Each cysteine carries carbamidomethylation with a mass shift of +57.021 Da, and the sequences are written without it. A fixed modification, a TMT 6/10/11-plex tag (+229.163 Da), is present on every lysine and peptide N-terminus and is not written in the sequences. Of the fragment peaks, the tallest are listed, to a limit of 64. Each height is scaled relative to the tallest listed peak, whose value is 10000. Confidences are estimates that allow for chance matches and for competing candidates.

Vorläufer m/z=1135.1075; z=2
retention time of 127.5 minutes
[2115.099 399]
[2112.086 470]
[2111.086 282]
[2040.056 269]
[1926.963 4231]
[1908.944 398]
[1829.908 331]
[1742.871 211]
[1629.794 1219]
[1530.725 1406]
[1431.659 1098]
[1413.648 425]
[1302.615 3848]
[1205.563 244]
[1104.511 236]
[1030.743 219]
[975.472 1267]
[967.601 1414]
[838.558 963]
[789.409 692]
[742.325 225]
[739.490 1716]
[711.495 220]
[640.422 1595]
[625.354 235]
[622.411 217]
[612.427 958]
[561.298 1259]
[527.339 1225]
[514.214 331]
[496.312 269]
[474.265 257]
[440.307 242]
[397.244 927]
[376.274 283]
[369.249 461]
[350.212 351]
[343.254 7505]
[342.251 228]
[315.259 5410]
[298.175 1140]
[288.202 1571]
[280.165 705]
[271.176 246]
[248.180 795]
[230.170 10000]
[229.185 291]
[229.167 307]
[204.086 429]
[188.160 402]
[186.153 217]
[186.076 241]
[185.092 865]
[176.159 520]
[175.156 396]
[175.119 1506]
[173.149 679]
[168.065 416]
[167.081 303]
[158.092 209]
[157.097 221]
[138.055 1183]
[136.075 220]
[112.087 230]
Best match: LPSIVVEPTEGEVESGELR (0.99)
Chemical formula: C96[13C]4H166N23[15N]O35; Theoretical neutral mass: 2268.2052 Da; Precursor error: -2.1 ppm; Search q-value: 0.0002; Protein match: Protein LBH (Lbh, Q9CX60); Position in protein: 61-79; Taxon: Mus musculus; Observed mass: 2268.200 Da; Order not shown by the fragments: G11-E12, V13-E14, G16-E17
Peaks accounted for:
  112.087 imm R-17
  157.097 int(PS-28)
  158.092 y1-17
  167.081 int(PS-18)
  175.119 y1
  185.092 int(PS)
  230.170 intact tag
  271.176 y2-17
  280.165 int(PSI-18)
  288.202 y2
  298.175 int(PSI)
  315.259 a1
  343.254 b1
  397.244 int(PSIV)
  440.307 b2
  474.265 y4
  496.312 int(PSIVV)
  514.214 int(PTEGE)
  527.339 b3
  561.298 y5
  612.427 a4
  622.411 b4-18
  625.354 int(PSIVVE)
  640.422 b4
  711.495 a5
  739.490 b5
  789.409 y7
  838.558 b6
  967.601 b7
  975.472 y9
  1104.511 y10
  1205.563 y11
  1302.615 y12
  1413.648 y13-18
  1431.659 y13
  1530.725 y14
  1629.794 y15
  1742.871 y16
  1829.908 y17
  1908.944 y18-18
  1926.963 y18

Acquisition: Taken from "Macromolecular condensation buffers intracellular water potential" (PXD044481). Sampled organism(s): Mus musculus. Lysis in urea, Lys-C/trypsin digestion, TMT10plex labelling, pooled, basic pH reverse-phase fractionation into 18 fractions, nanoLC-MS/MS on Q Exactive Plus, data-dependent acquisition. Sample conditions: material: primary lung fibroblasts; tmt channels: control, hypoosmotic, hyperosmotic, low temperature, high temperature (duplicates) mixed in one run. The proteins were cleaved with trypsin. Peptide fragmentation: HCD.